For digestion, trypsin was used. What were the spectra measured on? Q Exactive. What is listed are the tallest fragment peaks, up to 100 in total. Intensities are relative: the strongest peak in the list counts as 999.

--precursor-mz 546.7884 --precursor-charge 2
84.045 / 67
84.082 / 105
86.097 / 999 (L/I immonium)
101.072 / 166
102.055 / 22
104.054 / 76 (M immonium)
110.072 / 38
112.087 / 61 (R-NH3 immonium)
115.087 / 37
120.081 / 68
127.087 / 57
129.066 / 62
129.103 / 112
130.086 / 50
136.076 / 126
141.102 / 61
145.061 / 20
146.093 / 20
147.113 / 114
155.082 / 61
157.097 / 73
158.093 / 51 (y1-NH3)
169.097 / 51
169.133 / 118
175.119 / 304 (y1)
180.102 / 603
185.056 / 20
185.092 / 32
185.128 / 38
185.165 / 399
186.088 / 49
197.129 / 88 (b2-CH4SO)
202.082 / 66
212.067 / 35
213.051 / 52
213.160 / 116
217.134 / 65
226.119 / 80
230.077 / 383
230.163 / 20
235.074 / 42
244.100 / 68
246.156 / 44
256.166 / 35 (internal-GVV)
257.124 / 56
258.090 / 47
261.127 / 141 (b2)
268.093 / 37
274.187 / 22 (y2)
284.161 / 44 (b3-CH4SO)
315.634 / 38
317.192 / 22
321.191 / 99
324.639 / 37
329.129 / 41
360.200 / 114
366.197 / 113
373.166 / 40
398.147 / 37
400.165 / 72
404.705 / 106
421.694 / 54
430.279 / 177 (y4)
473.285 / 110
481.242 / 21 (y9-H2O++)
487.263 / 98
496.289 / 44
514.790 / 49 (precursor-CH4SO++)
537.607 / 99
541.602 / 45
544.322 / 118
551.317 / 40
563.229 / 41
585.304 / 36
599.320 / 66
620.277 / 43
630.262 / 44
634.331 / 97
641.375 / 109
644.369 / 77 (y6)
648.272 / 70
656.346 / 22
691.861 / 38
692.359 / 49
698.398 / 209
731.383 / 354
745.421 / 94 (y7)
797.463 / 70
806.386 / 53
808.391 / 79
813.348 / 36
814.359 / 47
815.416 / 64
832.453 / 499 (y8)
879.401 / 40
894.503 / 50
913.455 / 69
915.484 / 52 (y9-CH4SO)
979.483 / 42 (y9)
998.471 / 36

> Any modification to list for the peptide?
Yes, record oxidation on M2.

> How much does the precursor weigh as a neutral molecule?
1091.562 Da; that is (m/z − 1.00728) times 2.

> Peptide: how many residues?
10 residues.

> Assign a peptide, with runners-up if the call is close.
IM(+15.99)STVDGVVR
How sure: very strong, 99%
Alternatives: none close

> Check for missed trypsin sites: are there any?
Missed sites: 0.

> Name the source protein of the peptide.
Fumarylacetoacetate (FAA) hydrolase (Pden_3437, A1B7L4), residues 156 to 165.

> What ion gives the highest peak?
At m/z 86.097 the ion is L/I immonium, which denotes the immonium ion of leucine or isoleucine.